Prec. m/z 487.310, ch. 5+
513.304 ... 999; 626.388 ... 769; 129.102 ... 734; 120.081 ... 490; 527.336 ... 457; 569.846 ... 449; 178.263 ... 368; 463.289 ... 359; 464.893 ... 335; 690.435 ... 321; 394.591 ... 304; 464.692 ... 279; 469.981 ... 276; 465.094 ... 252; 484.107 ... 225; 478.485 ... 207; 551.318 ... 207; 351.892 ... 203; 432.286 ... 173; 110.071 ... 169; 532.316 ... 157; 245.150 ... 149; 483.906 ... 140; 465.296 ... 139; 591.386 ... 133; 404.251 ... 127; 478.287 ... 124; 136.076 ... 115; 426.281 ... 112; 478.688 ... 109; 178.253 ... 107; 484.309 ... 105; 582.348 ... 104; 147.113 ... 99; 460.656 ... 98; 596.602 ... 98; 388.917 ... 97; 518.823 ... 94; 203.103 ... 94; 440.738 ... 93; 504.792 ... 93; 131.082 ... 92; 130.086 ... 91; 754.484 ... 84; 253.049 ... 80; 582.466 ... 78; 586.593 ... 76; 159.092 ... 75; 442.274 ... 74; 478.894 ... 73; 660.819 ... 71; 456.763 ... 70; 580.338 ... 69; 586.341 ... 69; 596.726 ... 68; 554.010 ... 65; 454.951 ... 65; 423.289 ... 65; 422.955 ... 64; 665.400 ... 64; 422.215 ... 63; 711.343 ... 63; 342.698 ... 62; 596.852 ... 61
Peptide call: SRAVRNLKKKLLPWQRRGLL (90%)
Monoisotopic mass: 2431.5128 Da
Intensity explained: 46%
Bonds covered: 6 of 19
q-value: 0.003
From protein: SURP and G-patch domain-containing protein 2 (SUGP2, Q8IX01)
Taxon: Homo sapiens
Measured neutral mass: 2431.514 Da
Order not fixed by the main ion series: S1-N6, L7-K8, P13-L20
Assignments:
513.30: y(8)^2
626.39: y(10)^2
527.34: b(9)^2
569.85: y(9)^2
463.29: b(8)^2
690.44: y(11)^2
394.59: b(10)^3
469.98: b(12)^3
484.11: precursor-NH3^5+i
351.89: b(9)^3
432.29: b(11)^3
483.91: precursor-NH3^5
591.39: b(10)^2
484.31: precursor-NH3^5+2i
518.82: b(9)-NH3^2
504.79: y(8)-NH3^2
754.48: y(12)^2
159.09: immonium W
342.70: b(6)^2

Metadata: The biological source of the sample is Homo sapiens. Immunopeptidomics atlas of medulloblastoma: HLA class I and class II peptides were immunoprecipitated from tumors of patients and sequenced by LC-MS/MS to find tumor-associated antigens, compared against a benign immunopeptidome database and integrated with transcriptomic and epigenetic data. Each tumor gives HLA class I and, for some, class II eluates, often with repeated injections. Sample conditions: material: brain tumor tissue; clinical group: medulloblastoma; extract: HLA class II immunoprecipitation (Tü39 and L243). Protease digestion: not performed. Fragmentation was carried out by HCD, with Orbitrap Fusion Lumos as the instrument.